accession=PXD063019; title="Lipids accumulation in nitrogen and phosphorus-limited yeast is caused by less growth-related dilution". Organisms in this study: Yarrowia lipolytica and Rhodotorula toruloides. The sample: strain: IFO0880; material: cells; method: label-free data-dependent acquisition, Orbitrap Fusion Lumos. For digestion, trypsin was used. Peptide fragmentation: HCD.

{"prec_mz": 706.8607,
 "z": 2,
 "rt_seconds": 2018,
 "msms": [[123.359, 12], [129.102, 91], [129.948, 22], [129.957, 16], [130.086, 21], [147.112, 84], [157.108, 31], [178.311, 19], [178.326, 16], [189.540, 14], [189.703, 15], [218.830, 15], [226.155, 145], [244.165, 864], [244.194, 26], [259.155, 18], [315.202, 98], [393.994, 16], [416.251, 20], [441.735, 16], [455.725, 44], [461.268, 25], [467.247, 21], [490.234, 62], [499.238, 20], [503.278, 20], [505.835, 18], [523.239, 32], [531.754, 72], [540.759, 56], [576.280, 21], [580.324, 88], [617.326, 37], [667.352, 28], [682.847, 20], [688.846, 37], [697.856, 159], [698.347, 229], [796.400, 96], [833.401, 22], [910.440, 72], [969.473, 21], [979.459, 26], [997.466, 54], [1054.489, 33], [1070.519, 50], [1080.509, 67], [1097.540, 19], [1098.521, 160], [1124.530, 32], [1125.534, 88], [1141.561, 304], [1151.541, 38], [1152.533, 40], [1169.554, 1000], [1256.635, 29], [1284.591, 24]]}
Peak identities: 147.112 y1 | 244.165 y2 | 315.202 y3 | 416.251 y4 | 503.278 y5 | 617.326 y6 | 833.401 y8 | 580.324 b4 | 667.352 b5 | 796.400 b6 | 910.440 b7 | 455.725 b7++ | 997.466 b8 | 499.238 b8++ | 1098.521 b9 | 1169.554 b10 | 129.102 y1-H2O | 130.086 y1-NH3 | 226.155 y2-H2O | 979.459 b8-H2O | 490.234 b8-H2O++ | 1080.509 b9-H2O | 540.759 b9-H2O++ | 1151.541 b10-H2O | 1152.533 b10-NH3 | 576.280 b10-H2O++ | 969.473 a8 | 1070.519 a9 | 1141.561 a10 | 697.856 prec-H2O++ | 698.347 prec-NH3++
Likeliest peptide: RFYISENSTAPK
Match confidence: confident, 99%
Intensity explained: 85%
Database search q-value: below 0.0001
Order not shown by the fragments: R1-I4